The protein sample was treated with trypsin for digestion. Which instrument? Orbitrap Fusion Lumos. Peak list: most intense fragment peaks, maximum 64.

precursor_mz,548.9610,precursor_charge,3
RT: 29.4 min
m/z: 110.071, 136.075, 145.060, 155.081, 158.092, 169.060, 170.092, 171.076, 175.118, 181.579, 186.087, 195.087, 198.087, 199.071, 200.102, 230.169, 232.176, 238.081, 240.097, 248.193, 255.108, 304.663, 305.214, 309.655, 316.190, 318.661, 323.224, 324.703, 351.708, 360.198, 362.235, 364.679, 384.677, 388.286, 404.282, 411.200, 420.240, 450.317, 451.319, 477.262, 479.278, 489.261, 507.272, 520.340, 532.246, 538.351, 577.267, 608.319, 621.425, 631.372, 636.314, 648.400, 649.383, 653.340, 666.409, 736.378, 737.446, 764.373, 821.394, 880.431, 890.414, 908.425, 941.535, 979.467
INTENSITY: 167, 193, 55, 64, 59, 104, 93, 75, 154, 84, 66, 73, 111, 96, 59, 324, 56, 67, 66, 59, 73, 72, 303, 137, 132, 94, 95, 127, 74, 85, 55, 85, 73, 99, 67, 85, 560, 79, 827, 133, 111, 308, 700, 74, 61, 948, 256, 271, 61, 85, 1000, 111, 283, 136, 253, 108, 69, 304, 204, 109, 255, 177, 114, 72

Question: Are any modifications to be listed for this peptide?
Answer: Yes. What should be reported: a TMTpro tag on the N-terminus and a TMTpro tag on K10.

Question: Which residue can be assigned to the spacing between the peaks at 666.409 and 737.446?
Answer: Between the peaks lies a gap of 71.037, matching alanine (A), for which the residue mass is 71.037.

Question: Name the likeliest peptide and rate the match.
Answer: (tmtpro)-DSEQGSAQSK(tmtpro)
Match confidence: almost certain

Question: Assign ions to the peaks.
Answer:
- 451.319: y1 +K(tmtpro)
- 538.351: y2 +S
- 666.409: y3 +Q
- 737.446: y4 +A
- 420.240: b1 +(tmtpro)-D
- 507.272: b2 +S
- 636.314: b3 +E
- 764.373: b4 +Q
- 821.394: b5 +G
- 908.425: b6 +S
- 979.467: b7 +A
- 520.340: y2-H2O
- 648.400: y3-H2O
- 649.383: y3-NH3
- 324.703: y3-H2O^2+
- 489.261: b2-H2O
- 890.414: b6-H2O
- 479.278: a2
- 608.319: a3
- 736.378: a4
- 880.431: a6
- 145.060: internal GS
- 158.092: internal QG-CO
- 186.087: internal QG
- 200.102: internal AQ
- 305.214: whole tag

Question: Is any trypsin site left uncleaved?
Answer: None were missed.

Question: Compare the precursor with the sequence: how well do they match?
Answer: Taking 548.9610 as the calculated m/z, the error equals 0.0 ppm.